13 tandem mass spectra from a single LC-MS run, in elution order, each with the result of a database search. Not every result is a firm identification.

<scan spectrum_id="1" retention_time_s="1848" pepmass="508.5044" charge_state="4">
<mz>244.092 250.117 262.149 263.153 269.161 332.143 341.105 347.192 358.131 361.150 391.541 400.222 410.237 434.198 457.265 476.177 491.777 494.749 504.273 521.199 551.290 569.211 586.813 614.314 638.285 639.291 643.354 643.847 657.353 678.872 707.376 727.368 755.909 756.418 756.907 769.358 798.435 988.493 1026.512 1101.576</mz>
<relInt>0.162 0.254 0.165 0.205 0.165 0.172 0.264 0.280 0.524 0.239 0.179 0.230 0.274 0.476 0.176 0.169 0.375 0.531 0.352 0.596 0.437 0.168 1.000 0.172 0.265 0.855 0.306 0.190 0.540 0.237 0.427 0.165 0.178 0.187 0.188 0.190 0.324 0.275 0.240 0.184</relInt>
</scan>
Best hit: DQNYPGAIAIH(cam)HPNVAEK
Assignment confidence: 35%
Other contenders: DQNYPGAIAIHH(cam)PNVAEK 35%
Observed mass: 2029.988 Da
Peak identities (first sequence):
586.813 y(10)++
521.199 b(4)
657.353 y(6)
494.749 y(8)++
358.131 b(3)
551.290 y(9)++
707.376 y(13)++
504.273 y(14)+++
643.354 y(11)++
347.192 y(3)
988.493 y(8)
410.237 internal-PGAIA
341.105 b(3)-NH3
678.872 y(12)++
1101.576 y(9)
391.541 y(10)+++
755.909 y(14)++
332.143 internal-H(cam)H
244.092 b(2)

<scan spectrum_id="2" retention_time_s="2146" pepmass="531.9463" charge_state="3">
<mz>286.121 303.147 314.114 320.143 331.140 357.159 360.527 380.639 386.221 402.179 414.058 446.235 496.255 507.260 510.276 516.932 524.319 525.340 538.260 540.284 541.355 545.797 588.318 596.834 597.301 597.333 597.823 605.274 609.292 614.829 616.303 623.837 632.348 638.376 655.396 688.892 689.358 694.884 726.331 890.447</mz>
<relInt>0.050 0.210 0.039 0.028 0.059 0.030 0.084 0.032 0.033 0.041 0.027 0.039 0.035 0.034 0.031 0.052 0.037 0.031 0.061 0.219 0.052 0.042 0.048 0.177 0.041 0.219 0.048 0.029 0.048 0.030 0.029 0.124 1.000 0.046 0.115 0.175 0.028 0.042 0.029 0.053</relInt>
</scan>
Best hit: (cam)-C(cam)LALATHDNPLRR
Assignment confidence: 90%
Calculated monoisotopic mass: 1592.8205 Da
Observed mass: 1592.817 Da
Residues the ladder does not order: A5-D8, P10-R13
Peak identities:
632.348 y(11)++
540.284 y(9)++
597.333 y(10)++ 13C
303.147 a(2)
596.834 y(10)++
688.892 y(12)++
623.837 y(11)-NH3++
655.396 y(5)
331.140 b(2)
890.447 y(7)-NH3
541.355 y(4)
588.318 y(10)-NH3++
638.376 y(5)-NH3
402.179 b(3)
496.255 y(8)-NH3++

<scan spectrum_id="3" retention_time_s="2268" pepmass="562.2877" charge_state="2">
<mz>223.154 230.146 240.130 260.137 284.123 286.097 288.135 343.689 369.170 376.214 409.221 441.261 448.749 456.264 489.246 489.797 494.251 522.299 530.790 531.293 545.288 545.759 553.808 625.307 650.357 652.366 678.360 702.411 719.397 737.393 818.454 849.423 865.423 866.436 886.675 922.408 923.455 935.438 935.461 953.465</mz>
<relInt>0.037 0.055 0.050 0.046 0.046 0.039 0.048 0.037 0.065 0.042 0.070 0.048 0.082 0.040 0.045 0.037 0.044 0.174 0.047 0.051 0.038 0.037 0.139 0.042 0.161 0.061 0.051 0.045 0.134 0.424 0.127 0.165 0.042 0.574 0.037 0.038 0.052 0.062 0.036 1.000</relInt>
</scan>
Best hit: (cam)-LSESQLSFR
Assignment confidence: 75%
Observed mass: 1122.561 Da
Peak identities:
953.465 y(8)
866.436 y(7)
737.393 y(6)
522.299 y(4)
849.423 y(7)-NH3
650.357 y(5)
719.397 y(6)-H2O
409.221 y(3)
369.170 b(3)-H2O
230.146 a(2)
240.130 b(2)-H2O
935.461 y(8)-H2O

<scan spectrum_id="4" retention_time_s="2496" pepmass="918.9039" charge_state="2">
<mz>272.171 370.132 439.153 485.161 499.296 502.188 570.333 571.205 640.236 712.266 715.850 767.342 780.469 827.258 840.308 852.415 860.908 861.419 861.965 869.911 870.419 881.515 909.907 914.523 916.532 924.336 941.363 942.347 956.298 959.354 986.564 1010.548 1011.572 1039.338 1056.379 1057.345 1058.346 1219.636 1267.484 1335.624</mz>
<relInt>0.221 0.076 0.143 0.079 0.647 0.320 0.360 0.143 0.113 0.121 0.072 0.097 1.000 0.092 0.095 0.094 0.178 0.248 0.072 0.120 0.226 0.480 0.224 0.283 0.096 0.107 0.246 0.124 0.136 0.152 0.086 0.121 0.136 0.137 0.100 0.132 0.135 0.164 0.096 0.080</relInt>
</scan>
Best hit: GGGSQDSS(ph)AETPLAGGLPR
Assignment confidence: 50%
Other contenders: GGGSQDS(ph)SAETPLAGGLPR 40%
Observed mass: 1835.793 Da
Peak identities (first sequence):
780.469 y(8)
499.296 y(5)
881.515 y(9)
570.333 y(6)
502.188 b(6)
870.419 parent-H3PO4++ 13C
909.907 parent-H2O++
272.171 y(2)
571.205 b(7)-H2O
1039.338 b(11)-H2O
956.298 b(10)
1058.346 b(11) 13C
1057.345 b(11)
1010.548 y(10)
869.911 parent-H3PO4++
1267.484 b(13)
827.258 b(9)
1335.624 y(13)
485.161 b(6)-NH3
370.132 b(5)-NH3

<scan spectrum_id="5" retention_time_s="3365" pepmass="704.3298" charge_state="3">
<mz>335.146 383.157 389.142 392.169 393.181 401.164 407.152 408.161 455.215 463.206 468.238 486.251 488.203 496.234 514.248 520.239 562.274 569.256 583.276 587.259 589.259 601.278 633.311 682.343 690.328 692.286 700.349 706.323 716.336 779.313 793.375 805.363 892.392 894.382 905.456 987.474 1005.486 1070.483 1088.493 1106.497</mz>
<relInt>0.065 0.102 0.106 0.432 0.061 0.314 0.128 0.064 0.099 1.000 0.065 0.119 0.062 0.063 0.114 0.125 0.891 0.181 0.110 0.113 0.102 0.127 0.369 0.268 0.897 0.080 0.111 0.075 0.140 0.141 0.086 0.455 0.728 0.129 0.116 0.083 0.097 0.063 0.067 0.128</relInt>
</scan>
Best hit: IGDDLSVSTW(diox)LSDGAVAGC(cam)R
Assignment confidence: 85%
Calculated monoisotopic mass: 2109.9637 Da
Observed mass: 2109.968 Da
Residues the ladder does not order: I1-D4, S8-W10, C19-R20
Peak identities:
463.206 y(4)
690.328 y(7)
562.274 y(5)
892.392 y(9)
805.363 y(8)
392.169 y(3)
633.311 y(6)
401.164 b(4)
682.343 b(7)-H2O
407.152 internal-STW(diox)
1106.497 b(10)
601.278 b(6)
520.239 internal-STW(diox)L
486.251 a(5)
514.248 b(5)
700.349 b(7)
583.276 b(6)-H2O
389.142 internal-STW(diox)-H2O
383.157 b(4)-H2O
1088.493 b(10)-H2O
335.146 y(2)
496.234 b(5)-H2O

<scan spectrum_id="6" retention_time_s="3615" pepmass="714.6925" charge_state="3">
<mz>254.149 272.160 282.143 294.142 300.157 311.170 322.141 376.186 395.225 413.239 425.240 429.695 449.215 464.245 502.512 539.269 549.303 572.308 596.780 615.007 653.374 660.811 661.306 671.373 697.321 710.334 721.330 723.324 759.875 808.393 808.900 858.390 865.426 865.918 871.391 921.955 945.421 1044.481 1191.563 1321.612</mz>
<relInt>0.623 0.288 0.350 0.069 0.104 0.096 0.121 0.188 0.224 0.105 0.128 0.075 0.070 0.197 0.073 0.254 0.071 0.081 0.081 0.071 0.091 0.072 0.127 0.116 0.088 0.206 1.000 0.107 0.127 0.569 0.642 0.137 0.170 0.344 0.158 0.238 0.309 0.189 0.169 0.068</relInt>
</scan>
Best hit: (cam)-ELLNPVVEFVSHPSTTC(cam)R
Assignment confidence: 45%
Other contenders: E(cam)LLNPVVEFVSHPSTTC(cam)R 20%
Observed mass: 2141.056 Da
Peak identities (first sequence):
721.330 y(6)
808.900 y(14)++ 13C
808.393 y(14)++
282.143 b(2)-H2O
945.421 y(8)
272.160 a(2)
921.955 y(16)++
395.225 b(3)-H2O
710.334 y(12)++
1044.481 y(9)
376.186 internal-VEF
865.426 y(15)++
1191.563 y(10)
858.390 y(7)
425.240 internal-PVVE
759.875 y(13)++
671.373 internal-PVVEFV
413.239 b(3)
300.157 b(2)
311.170 internal-NPV
572.308 internal-PVVEF
429.695 y(7)++
660.811 y(11)++

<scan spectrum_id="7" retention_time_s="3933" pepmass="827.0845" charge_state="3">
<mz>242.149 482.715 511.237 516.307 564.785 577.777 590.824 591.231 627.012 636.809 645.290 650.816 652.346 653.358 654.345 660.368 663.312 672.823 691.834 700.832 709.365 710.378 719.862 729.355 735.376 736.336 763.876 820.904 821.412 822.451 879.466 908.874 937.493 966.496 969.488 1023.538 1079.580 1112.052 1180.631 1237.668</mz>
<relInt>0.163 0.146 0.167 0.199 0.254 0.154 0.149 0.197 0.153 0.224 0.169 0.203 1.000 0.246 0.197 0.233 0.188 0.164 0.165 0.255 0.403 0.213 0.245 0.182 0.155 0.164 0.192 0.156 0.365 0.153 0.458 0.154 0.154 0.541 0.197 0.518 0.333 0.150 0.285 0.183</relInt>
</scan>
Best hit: LQPH(cam)EFQGGTFTISNLGMFGIK
Assignment confidence: 25%
Other contenders: LQPHE(cam)FQGGTFTISNLGMFGIK 5%
Observed mass: 2478.232 Da
Peak identities (first sequence):
652.346 y(6)
966.496 y(9)
879.466 y(8)
821.412 parent-NH3+++
1079.580 y(10)
1180.631 y(11)
700.832 b(12)++
645.290 b(5)-NH3
691.834 b(12)-H2O++
242.149 b(2)
590.824 y(11)++

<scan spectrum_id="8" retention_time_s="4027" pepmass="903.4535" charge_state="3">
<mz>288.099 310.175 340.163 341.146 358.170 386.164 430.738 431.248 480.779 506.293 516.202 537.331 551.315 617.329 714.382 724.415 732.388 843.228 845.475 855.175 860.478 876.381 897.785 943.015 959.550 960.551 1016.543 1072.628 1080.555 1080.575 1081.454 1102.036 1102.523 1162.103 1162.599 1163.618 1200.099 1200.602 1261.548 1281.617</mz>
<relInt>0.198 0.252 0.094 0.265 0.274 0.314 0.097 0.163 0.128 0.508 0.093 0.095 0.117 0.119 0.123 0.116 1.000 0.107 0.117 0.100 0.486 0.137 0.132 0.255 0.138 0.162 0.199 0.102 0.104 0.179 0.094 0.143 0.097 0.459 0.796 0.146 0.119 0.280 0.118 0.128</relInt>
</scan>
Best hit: GDNVYEFH(cam)LEFLDLVKPEPVYK
Assignment confidence: 55%
Other contenders: GDNVYE(cam)FHLEFLDLVKPEPVYK 15%
Observed mass: 2707.339 Da
Peak identities (first sequence):
732.388 y(6)
1162.599 y(18)++ 13C
506.293 y(4)
860.478 y(7)
1162.103 y(18)++
386.164 b(4)
1200.602 b(20)++ 13C
358.170 a(4)
310.175 y(2)
1080.575 y(17)++
960.551 y(8) 13C
1102.036 b(18)++
959.550 y(8)
897.785 parent-NH3+++
1281.617 b(21)++
714.382 y(6)-H2O
1200.099 b(20)++
617.329 y(5)-H2O
1261.548 b(10)
845.475 y(14)++
724.415 y(12)++
1072.628 y(9)
430.738 y(7)++

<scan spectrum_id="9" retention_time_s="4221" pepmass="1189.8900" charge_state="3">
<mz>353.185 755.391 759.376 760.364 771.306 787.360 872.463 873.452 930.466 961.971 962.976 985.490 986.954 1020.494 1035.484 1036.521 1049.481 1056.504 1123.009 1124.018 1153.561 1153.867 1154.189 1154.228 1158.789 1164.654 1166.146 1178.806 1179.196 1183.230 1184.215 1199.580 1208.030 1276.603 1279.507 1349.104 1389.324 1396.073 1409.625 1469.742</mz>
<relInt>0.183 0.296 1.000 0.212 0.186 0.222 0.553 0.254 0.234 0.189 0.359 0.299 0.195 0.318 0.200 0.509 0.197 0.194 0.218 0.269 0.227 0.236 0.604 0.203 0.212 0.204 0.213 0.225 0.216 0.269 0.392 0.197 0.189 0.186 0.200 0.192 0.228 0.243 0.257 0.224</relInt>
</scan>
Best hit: TPEVTC(cam)VVVDVSQDDPEVQFTWYINNEQVR picked at isotope +1
Assignment confidence: 50%
Observed mass: 3566.648 Da (M+1 peak)
Peak identities:
759.376 y(6)
872.463 y(7)
985.490 b(9)
1469.742 y(11)
787.360 b(7)
1199.580 b(11)
961.971 y(15)++

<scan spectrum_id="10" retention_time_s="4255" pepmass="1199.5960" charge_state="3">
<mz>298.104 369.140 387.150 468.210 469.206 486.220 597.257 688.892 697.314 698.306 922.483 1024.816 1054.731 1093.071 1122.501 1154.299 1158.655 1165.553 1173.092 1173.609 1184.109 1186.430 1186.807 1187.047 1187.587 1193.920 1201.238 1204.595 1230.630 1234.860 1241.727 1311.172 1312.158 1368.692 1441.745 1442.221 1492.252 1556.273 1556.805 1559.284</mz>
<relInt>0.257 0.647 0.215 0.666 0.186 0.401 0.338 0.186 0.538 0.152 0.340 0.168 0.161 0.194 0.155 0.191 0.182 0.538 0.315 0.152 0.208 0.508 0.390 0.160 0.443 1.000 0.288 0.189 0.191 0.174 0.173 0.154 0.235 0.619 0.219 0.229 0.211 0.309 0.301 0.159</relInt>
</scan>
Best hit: (cam)-EEAVQTFNYLC(cam)DLIESNHPIVLGPNNTNLPK
Assignment confidence: 25%
Other contenders: EE(cam)AVQTFNYLC(cam)DLIESNHPIVLGPNNTNLPK 5%; E(cam)EAVQTFNYLC(cam)DLIESNHPIVLGPNNTNLPK 5%
Observed mass: 3595.766 Da
Peak identities (first sequence):
1193.920 parent-NH3+++
468.210 b(4)-H2O
369.140 b(3)-H2O
697.314 b(6)-H2O
486.220 b(4)
922.483 y(17)++
597.257 b(5)-NH3
1173.092 y(21)++
1556.273 y(27)++
298.104 b(2)-H2O
1441.745 y(25)++
387.150 b(3)
1492.252 y(26)++
1093.071 y(20)++
688.892 y(13)++
1311.172 y(23)++
698.306 b(6)-NH3

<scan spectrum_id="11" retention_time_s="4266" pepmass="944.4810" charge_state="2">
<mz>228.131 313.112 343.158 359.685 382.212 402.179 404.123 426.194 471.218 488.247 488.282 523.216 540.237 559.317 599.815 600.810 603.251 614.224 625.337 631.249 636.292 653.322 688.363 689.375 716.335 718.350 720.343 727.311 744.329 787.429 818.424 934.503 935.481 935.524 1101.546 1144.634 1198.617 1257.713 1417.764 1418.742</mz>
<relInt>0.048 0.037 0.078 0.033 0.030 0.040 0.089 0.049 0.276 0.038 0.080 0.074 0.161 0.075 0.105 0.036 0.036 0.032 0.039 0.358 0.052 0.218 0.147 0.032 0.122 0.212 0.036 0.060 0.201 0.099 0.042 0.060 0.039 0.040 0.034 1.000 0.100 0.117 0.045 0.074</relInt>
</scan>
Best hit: (cam)-GIDQC(cam)IPLFVEAALER
Assignment confidence: 75%
Observed mass: 1886.947 Da
Peak identities:
1144.634 y(10)
631.249 b(5)
471.218 b(4)
744.329 b(6)
688.363 y(6)
716.335 a(6)
1257.713 y(11)
787.429 y(7)
404.123 internal-DQC(cam)
488.282 y(4)
343.158 b(3)
559.317 y(5)
727.311 b(6)-NH3
934.503 y(8)
228.131 b(2)
1417.764 y(12)
402.179 internal-QC(cam)I
935.481 parent-H2O++
603.251 a(5)
1101.546 b(9)
614.224 b(5)-NH3

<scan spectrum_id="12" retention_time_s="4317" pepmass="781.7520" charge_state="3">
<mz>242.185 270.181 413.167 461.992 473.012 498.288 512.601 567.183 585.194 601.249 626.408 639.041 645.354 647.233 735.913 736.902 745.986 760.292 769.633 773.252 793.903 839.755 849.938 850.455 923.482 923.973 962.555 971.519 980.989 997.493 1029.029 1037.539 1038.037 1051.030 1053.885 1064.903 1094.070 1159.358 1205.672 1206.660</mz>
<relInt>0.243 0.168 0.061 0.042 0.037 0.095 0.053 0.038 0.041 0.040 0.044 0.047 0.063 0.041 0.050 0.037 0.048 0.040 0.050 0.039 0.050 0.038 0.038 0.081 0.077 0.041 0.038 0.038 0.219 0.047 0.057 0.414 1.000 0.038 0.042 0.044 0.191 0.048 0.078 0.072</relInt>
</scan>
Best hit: (cam)-VLLDFLDQHPFSFTPLIQR
Assignment confidence: 35%
Observed mass: 2342.234 Da
Peak identities:
1038.037 y(17)++ 13C
1037.539 y(17)++
242.185 a(2)
980.989 y(16)++
1094.070 y(18)++
270.181 b(2)
498.288 b(4)
1205.672 y(10)
923.482 y(15)++
645.354 b(5)
1029.029 y(17)-NH3++
626.408 y(5)
849.938 y(14)++

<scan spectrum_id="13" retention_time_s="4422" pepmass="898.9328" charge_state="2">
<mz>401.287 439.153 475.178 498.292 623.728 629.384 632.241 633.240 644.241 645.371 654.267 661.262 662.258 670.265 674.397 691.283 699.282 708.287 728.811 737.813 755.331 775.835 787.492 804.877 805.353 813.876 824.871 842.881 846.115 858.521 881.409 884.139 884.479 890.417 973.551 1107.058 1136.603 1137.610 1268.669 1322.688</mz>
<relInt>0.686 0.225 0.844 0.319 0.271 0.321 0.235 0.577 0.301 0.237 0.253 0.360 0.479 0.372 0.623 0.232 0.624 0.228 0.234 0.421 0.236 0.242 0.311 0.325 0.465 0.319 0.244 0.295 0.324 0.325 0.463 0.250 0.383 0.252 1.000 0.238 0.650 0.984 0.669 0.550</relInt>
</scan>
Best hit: (cam)-GSASDWYDALC(cam)ILLR
Assignment confidence: 70%
Observed mass: 1795.851 Da
Peak identities:
973.551 y(8)
475.178 b(5)
401.287 y(3)
1136.603 y(9)
674.397 y(5)
1322.688 y(10)
661.262 b(6)
858.521 y(7)
787.492 y(6)
890.417 parent-NH3++

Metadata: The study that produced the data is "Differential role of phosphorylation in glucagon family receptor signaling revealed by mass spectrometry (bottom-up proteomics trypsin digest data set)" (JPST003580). The sample analysed here came from Homo sapiens. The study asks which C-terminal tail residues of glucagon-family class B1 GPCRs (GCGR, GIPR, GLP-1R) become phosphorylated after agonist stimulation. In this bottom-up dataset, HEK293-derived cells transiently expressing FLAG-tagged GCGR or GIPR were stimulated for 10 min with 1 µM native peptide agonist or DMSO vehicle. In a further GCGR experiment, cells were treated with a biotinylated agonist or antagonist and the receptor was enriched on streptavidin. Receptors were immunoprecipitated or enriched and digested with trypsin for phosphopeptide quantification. Recorded for this sample: strain: FreeStyle 293-F; material: cells; treatment: glucagon (1-29); dose: 1 µM; time: 10 min. Proteins were subjected to digestion with trypsin.